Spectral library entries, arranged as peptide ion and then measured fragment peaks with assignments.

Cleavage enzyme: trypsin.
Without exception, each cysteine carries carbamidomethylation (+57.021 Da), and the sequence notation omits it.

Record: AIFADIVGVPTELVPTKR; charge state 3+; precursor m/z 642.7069
102.055 <5> [imm(E)]
110.071 <5>
120.081 <60> [imm(F)]
129.102 <11>
136.076 <13>
143.118 <4>
147.112 <6>
157.133 <53> [a2]
159.091 <4>
171.112 <7> [int PT-CO]
175.119 <12> [y1]
183.112 <4>
183.149 <4>
185.128 <24> [b2]
185.165 <7> [int IV-CO]
191.118 <10> [int FA-CO]
199.107 <5> [int PT]
201.123 <16> [int DI-CO]
211.144 <6>
213.160 <5> [int IV]
219.112 <8> [int FA]
229.118 <18> [int DI]
233.164 <5>
267.149 <4>
270.180 <5> [int IVG]
287.174 <5>
288.202 <4>
300.155 <9> [int ADI]
312.191 <4>
328.149 <5> [int PTE]
332.196 <11> [b3]
334.139 <28> [int FAD]
385.207 <13> [int DIVG]
411.260 <5> [int LVPT]
419.229 <9>
441.234 <6> [int PTEL]
447.222 <7> [int IFAD]
456.244 <6>
458.307 <7>
501.313 <32> [y4]
518.260 <6> [b5]
520.807 <55> [y9++]
524.344 <7>
540.302 <5> [int PTELV]
570.340 <4> [y10++]
587.352 <10>
598.852 <7> [y11++]
600.381 <13> [y5]
637.426 <4>
648.386 <8> [y12++]
687.299 <5>
713.465 <10> [y6]
757.455 <22>
768.399 <4>
842.507 <10> [y7]
855.431 <7>
886.497 <8> [b9]
943.520 <23>
954.493 <6>
1040.607 <100> [y9]
1056.602 <8>
1171.629 <6>
1196.698 <21> [y11]
1295.771 <5> [y12]
Conf.: 0.99

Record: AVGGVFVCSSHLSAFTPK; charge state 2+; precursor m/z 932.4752
111.514 <7>
119.515 <8>
129.102 <13> [y1-H2O]
143.118 <29> [a2]
147.113 <12> [y1]
186.123 <7>
214.118 <26> [int VGG]
225.159 <10>
226.155 <8> [y2-H2O]
229.762 <7>
244.165 <99> [y2]
247.145 <8> [int VF]
257.160 <9> [a4]
285.155 <100> [b4]
301.187 <7>
303.348 <26>
313.187 <12> [int VGGV]
339.203 <7>
345.212 <28> [y3]
356.228 <58> [a5]
361.187 <21> [int GGVF]
384.223 <28> [b5]
432.223 <24>
460.254 <7>
486.268 <24>
503.296 <21> [a6]
531.292 <33> [b6]
617.796 <9> [y11++]
650.348 <25> [y6]
667.331 <14> [y12++]
740.863 <34> [y13++]
763.434 <12> [y7]
790.401 <10>
838.419 <9> [y16-H2O++]
840.407 <8>
847.417 <46> [y16++]
890.386 <10>
900.492 <9> [y8]
987.521 <13> [y9]
1074.550 <34> [y10]
1133.544 <8>
1234.588 <100> [y11]
1333.656 <51> [y12]
1480.723 <63> [y13]
1602.783 <11> [b16-H2O]
1620.781 <11> [b16]
Conf.: 0.99

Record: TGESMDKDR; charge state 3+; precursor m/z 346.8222
102.055 <15> [imm(E)]
129.102 <97>
130.086 <12>
131.081 <18> [a2]
141.065 <41> [b2-H2O]
143.081 <13>
147.113 <44>
159.076 <59> [b2]
175.119 <85> [y1]
187.071 <39> [int GE]
191.084 <14>
216.271 <25>
216.288 <39>
216.300 <43>
216.309 <24>
274.104 <11> [int GES]
290.145 <37> [y2]
344.658 <10>
376.172 <100> [y6++]
418.240 <76> [y3]
422.684 <11>
431.689 <54> [y7-H2O++]
469.205 <40> [y8++]
510.231 <19>
517.273 <16>
530.293 <10>
533.267 <93> [y4]
581.268 <35>
664.305 <39> [y5]
751.340 <85> [y6]
Conf.: 0.99

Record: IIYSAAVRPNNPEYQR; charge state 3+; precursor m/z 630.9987
120.081 <2>
129.102 <3>
136.075 <17> [imm(Y)]
175.119 <8> [y1]
180.102 <8>
183.148 <2>
199.180 <41> [a2]
200.140 <2>
218.577 <2>
227.175 <16> [b2]
251.102 <2> [int YS]
466.240 <3> [y3]
501.748 <6>
587.289 <3> [y9++]
636.823 <9> [y10++]
672.341 <11> [y11++]
707.860 <14> [y12++]
751.376 <37> [y13++]
823.905 <4> [y14-H2O++]
832.908 <100> [y14++]
889.450 <8> [y15++]
890.451 <8>
973.475 <3>
1002.490 <16>
1017.471 <7> [y8]
1034.520 <2>
Conf.: 0.99

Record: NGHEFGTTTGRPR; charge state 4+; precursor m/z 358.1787
110.072 <46> [imm(H)]
120.081 <92> [imm(F)]
129.102 <46>
130.086 <17>
136.076 <16>
147.113 <14>
167.093 <7> [int GH-CO]
173.128 <31>
175.119 <40> [y1]
178.061 <7>
195.088 <31> [int GH]
209.103 <16>
215.065 <26>
215.077 <13>
238.473 <19>
243.150 <19> [y4++]
247.082 <21>
249.608 <17>
250.093 <25>
264.174 <69>
272.172 <31> [y2]
275.077 <37>
276.488 <13>
293.674 <100> [y5++]
311.180 <15> [int GRP]
322.186 <14>
324.129 <13> [int GHE]
328.695 <17>
330.158 <16>
330.408 <16>
334.185 <7>
334.660 <23>
334.910 <23>
338.916 <20>
340.661 <10>
341.018 <7>
344.198 <66> [y6++]
345.162 <7>
345.412 <7>
353.188 <14>
362.109 <13>
376.711 <15>
379.136 <23>
385.716 <7> [y7-H2O++]
386.209 <12> [y7-NH3++]
392.214 <7>
394.721 <44> [y7++]
404.119 <17>
405.223 <7>
411.245 <14> [y3-NH3]
414.228 <43> [y8-H2O++]
419.204 <16>
423.233 <50> [y8++]
427.542 <12>
427.875 <13>
439.554 <13>
468.267 <17> [y4-NH3]
496.766 <25> [y9++]
520.249 <18>
548.246 <30>
552.282 <25> [y10-H2O++]
561.287 <33> [y10++]
569.314 <16> [y5-NH3]
621.356 <8>
Conf.: 0.99